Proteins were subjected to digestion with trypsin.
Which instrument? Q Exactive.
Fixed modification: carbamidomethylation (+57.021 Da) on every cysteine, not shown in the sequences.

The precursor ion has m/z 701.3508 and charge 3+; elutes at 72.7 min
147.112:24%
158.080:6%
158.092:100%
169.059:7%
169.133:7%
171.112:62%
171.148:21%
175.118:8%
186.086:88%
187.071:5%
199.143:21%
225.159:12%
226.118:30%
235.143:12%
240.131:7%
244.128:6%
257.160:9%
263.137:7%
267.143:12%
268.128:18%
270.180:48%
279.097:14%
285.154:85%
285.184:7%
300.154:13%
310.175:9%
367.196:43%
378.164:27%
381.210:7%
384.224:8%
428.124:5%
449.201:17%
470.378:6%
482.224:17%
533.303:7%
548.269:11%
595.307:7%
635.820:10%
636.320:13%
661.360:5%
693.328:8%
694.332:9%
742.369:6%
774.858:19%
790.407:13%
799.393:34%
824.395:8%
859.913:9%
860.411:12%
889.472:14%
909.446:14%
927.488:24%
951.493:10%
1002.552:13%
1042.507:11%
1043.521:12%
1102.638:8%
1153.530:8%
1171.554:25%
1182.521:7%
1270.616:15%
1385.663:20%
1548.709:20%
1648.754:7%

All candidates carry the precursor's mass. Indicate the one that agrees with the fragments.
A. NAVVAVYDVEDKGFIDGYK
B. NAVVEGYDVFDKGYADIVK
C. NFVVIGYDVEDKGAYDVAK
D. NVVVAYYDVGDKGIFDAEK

A
Matching b and y ions: 22 for A, 6 for B, 3 for C and 1 for D.

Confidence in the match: secure, 99%
Peak labels:
ion	m/z
y1	147.112
y2	310.175
y3	367.196
y4	482.224
y5	595.307
y6	742.369
y7	799.393
y8	927.488
y9	1042.507
y10	1171.554
y11	1270.616
y11 2+	635.820
y12	1385.663
y12 2+	693.328
y13	1548.709
y13 2+	774.858
y14 2+	824.395
y15 2+	859.913
y16 2+	909.446
b2	186.086
b3	285.154
b4	384.224
y10-H2O	1153.530
b2-NH3	169.059
b3-H2O	267.143
b3-NH3	268.128
a2	158.092
a3	257.160
internal AV	171.112
internal VV-CO	171.148
internal VV	199.143
internal VY-CO	235.143
internal DK	244.128
internal VY	263.137
internal AVV	270.180
internal YD	279.097
internal VYD	378.164
internal AVYD	449.201
y11 2+ M+1	636.320
y15 2+ M+1	860.411
Another precursor seems to contribute: EGIVLVEQALSSR (2+), giving y1 175.118, b2 187.071, b3 300.154, y5 533.303, y6 661.360, y7 790.407, y8 889.472, y9 1002.552